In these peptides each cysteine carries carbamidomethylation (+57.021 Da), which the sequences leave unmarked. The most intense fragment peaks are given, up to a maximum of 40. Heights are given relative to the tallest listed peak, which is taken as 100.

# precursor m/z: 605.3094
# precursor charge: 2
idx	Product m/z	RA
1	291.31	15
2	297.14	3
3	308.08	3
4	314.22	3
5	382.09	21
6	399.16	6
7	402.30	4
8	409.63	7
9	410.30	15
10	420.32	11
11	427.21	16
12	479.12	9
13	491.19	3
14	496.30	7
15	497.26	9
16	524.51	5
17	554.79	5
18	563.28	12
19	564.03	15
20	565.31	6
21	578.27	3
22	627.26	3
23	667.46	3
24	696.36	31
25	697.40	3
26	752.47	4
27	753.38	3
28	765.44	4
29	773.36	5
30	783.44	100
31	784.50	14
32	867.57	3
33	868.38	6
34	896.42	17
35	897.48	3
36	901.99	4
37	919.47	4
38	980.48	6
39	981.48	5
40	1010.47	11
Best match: AGANLSIYESGK
How sure: 99%
Formula: C52H84N14O19
Calculated monoisotopic mass: 1208.6037 Da
Backbone bonds with an ion: 7 of 11
Measured neutral mass: 1208.604 Da
Fragment matches:
291.31	y3
297.14	b4-NH3
314.22	b4
399.16	a5
402.30	y4-H2O
410.30	b5-NH3
420.32	y4
427.21	b5
496.30	b6-H2O
497.26	b6-NH3
565.31	y5-H2O
627.26	b7
696.36	y6
697.40	y6 M+1
765.44	y7-H2O
773.36	b8-NH3
783.44	y7
784.50	y7 M+1
896.42	y8
897.48	y8 M+1
919.47	b9
1010.47	y9

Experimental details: organism=Bacillus subtilis subsp. subtilis str. 168. The sample: strain: 168; material: cells; medium: LB; extract: anti-FLAG affinity pull-down, in-gel tryptic digest. Protease for the digest: trypsin. The instrument used was Q Exactive Plus. MS2 resolution: low (0.5 m/z tolerance).